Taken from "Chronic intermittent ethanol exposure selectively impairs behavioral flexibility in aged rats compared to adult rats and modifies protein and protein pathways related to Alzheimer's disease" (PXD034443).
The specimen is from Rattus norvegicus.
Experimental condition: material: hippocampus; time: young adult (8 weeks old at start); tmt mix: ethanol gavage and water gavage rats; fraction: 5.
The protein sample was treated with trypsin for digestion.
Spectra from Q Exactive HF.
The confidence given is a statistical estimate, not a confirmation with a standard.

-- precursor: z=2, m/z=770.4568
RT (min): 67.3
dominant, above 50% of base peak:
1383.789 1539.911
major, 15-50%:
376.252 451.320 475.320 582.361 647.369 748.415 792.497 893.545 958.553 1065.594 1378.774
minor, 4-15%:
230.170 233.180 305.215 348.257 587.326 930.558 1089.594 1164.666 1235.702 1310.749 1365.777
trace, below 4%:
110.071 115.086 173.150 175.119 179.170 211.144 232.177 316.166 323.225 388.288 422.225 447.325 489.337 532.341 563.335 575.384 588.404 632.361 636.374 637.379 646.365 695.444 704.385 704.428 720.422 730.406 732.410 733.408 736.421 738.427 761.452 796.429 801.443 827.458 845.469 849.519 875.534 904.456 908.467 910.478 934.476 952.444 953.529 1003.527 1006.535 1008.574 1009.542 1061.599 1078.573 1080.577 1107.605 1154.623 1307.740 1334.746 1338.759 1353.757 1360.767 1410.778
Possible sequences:
  [TMTpro]-AVGDTPIMK[TMTpro] [99%]
Monoisotopic mass: 1538.8987 Da; Mass error: +0.2 ppm; Bond coverage: 8 of 8; Order not fixed by the main ion series: none
Fragment matches: 211.144 = int(PI) | 305.215 = intact tag | 348.257 = a1+ | 376.252 = b1+ | 447.325 = a2+ | 451.320 = y1+ | 475.320 = b2+ | 532.341 = b3+ | 582.361 = y2+ | 647.369 = b4+ | 695.444 = y3+ | 720.422 = a5+ | 730.406 = b5-H2O+ | 748.415 = b5+ | 761.452 = parent-H2O++ | 792.497 = y4+ | 827.458 = b6-H2O+ | 845.469 = b6+ | 875.534 = y5-H2O+ | 893.545 = y5+ | 930.558 = a7+ | 958.553 = b7+ | 1008.574 = y6+ | 1061.599 = a8+ | 1065.594 = y7+ | 1089.594 = b8+ | 1164.666 = y8+ | 1539.911 = parent+
Likely interfering peptide: [TMTpro]-ALVSYDGLNQR, charge 2, m/z 770.43; its peaks: 175.119 = y1+ | 489.337 = b2+ | 587.326 = y5+ | 588.404 = b3+ | 952.444 = y8+ | 953.529 = b6+